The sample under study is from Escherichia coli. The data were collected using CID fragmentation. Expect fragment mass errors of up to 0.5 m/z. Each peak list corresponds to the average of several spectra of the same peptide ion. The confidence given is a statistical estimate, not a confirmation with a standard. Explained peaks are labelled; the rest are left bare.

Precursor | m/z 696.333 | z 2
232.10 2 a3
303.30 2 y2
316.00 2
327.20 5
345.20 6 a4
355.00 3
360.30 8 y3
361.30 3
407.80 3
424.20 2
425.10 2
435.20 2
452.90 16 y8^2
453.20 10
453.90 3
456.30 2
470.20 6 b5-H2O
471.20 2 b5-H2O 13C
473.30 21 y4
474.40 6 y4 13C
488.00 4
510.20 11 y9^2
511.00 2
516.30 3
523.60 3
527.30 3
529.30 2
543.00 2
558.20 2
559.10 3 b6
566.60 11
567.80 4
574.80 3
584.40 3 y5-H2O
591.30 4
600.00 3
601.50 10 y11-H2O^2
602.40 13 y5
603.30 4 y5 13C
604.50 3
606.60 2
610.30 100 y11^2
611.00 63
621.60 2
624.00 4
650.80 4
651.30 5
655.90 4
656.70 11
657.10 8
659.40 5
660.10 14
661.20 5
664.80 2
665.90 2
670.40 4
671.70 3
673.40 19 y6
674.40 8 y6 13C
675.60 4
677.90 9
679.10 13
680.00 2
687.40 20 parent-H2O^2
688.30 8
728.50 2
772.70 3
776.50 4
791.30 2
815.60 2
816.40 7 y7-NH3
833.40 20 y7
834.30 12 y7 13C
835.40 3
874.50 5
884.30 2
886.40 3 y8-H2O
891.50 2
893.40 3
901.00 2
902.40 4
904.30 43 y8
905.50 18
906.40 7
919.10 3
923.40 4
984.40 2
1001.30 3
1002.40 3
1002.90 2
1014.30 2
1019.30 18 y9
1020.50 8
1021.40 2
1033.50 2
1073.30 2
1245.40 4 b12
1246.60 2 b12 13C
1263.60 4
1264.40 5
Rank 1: GDSLDAC(+57.02)AELGRK
Posterior probability: 0.99
Alternatives: -
Modifications: carbamidomethylation on C7
Chemical formula: C55H94N18O22S
Calculated mass: 1390.6511 Da
Cleavages seen: 10 of 12
Protein match: PEP-dependent dihydroxyacetone kinase, dihydroxyacetone-binding subunit DhaK (dhaK, P76015)
Location: 167-179
Taxon: Escherichia coli